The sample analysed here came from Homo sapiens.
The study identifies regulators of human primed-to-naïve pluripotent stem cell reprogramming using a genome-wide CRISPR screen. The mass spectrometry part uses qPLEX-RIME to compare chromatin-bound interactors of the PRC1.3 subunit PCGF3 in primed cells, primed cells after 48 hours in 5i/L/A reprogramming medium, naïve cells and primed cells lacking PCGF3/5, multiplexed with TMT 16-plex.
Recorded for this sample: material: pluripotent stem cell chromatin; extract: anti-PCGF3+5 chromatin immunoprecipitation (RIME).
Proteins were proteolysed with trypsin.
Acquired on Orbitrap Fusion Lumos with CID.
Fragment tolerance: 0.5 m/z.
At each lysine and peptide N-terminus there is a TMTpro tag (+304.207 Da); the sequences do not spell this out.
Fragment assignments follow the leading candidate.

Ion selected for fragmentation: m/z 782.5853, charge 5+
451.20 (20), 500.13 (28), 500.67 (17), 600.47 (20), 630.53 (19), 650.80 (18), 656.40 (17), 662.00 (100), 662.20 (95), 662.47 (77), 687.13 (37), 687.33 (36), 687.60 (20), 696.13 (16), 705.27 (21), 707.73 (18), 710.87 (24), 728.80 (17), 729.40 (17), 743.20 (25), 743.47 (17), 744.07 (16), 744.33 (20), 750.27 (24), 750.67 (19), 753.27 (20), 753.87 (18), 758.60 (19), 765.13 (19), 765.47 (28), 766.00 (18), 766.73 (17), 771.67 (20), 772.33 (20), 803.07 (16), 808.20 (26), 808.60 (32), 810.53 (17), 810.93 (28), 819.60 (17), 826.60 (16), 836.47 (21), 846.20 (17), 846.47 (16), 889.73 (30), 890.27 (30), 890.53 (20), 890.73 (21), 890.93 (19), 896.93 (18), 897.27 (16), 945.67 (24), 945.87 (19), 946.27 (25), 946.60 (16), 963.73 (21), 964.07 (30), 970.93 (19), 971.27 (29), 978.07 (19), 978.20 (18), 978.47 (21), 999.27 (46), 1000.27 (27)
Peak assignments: no assignments
Best match: no peptide assigned
Neutral mass: 3907.890 Da